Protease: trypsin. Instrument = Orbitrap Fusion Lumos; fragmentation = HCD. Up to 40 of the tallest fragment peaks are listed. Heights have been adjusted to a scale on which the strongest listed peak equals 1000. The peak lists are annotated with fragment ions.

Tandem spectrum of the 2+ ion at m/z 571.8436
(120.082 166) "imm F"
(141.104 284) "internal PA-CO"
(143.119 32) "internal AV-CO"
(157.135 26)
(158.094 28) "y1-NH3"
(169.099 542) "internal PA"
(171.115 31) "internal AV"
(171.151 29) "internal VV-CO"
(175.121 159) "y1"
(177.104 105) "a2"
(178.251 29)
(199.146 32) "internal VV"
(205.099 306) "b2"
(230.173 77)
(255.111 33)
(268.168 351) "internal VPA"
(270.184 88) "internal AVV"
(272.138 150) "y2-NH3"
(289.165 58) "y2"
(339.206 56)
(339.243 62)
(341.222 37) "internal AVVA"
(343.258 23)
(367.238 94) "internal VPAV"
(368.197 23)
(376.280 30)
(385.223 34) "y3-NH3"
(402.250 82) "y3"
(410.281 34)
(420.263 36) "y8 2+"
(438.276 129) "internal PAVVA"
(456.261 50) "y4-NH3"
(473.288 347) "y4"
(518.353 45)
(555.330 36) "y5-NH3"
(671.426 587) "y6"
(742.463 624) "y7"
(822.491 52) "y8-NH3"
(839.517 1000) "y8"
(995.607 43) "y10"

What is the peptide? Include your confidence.
FGVPAVVAINR
Est. probability: 99%

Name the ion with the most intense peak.
Identity of m/z 839.517: y8 - the last 8 residues (PAVVAINR), charge 1+.